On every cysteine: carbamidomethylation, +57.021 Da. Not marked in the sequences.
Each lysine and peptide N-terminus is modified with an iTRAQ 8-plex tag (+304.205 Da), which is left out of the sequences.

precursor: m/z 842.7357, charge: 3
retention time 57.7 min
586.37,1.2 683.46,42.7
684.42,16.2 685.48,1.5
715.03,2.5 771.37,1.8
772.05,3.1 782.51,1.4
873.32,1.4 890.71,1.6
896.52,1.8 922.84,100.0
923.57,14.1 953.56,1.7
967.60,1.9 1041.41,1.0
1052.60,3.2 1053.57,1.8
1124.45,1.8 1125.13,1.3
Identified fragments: 922.84 [b14++], 683.46 [y6], 684.42 [y6 13C], 1052.60 [b7], 715.03 [b10-H2O++], 1053.57 [b7 13C]
Sequences that fit:
1. EM(+15.99)SADVVCM(+15.99)SLANVPPGEQR (good)
PTMs: oxidation on M2 and oxidation on M9 | Chemical formula: C96[13C]7H172N29[15N]O37S3 | Mass error: -0.6 ppm | Explained intensity: 82% | Bond coverage: 2 of 19 | Neutral mass: 2525.185 Da | Order not shown by the fragments: E1-V7, C8-V14, P15-R20

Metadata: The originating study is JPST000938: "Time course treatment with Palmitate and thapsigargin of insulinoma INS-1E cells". The sample was prepared from Rattus rattus. The sample: material: INS-1E insulinoma cells; strain: INS-1E. Protein cleavage by trypsin. The instrument was LTQ Orbitrap Velos, and the fragmentation method was CID. Low-resolution MS/MS; allow 0.5 m/z on fragment masses.